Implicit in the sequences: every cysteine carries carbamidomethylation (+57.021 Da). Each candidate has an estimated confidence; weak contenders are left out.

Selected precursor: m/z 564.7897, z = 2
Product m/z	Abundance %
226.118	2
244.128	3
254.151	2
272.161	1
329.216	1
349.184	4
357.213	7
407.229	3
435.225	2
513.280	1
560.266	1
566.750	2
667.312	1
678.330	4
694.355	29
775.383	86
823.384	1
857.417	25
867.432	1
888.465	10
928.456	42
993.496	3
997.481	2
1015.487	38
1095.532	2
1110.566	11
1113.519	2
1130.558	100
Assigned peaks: y3 +SSR 349.184, y5 +MK[hydroxyisobutyryl] 694.355, y6 +Y 857.417, y7 +A 928.456, y8 +S 1015.487, b3 +ISA 272.161, b4 +Y 435.225, b7 +MK[hydroxyisobutyryl]S 867.432, y8-H2O 997.481, b3-H2O 254.151, a4 407.229
Peptide: ISAYMK[hydroxyisobutyryl]SSR (85%)
PTMs: hydroxyisobutyrylation on K6 | Chemical formula: C48H81N13O16S | Precursor error: +0.3 ppm | Bond coverage: 6 of 8 | Observed mass: 1127.565 Da | Residues the ladder does not order: M5-K6, S8-R9

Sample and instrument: The sample was sourced from Mus musculus. Recorded for this sample: material: kidney. The protease used was trypsin. Run on timsTOF Pro. The software merged each recognised isotope cluster into one peak at charge 1.